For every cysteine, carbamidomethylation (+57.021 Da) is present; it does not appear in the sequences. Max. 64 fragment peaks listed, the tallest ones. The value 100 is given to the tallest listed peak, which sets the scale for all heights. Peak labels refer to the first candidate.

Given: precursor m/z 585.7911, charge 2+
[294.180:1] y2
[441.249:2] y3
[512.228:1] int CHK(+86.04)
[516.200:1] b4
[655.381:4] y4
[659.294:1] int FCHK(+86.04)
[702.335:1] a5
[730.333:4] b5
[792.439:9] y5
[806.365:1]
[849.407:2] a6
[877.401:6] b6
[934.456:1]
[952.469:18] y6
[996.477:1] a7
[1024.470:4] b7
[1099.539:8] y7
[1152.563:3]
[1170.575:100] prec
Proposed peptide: AFCHK(+86.04)FFK
Match confidence: 90%
Mass error: -1.3 ppm
Matched intensity: 97%
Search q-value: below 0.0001
Protein: UDP-glucuronosyltransferase 1A7 (Ugt1a7, Q6ZQM8)
Taxon: Mus musculus
Precursor neutral mass: 1169.568 Da

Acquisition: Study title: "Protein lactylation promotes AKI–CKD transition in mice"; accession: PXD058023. Sampled organism(s): Mus musculus. Sample details: material: kidney. The protease used was trypsin. What were the spectra measured on? timsTOF Pro. Charge deconvolution was applied to those fragments whose charge was readable.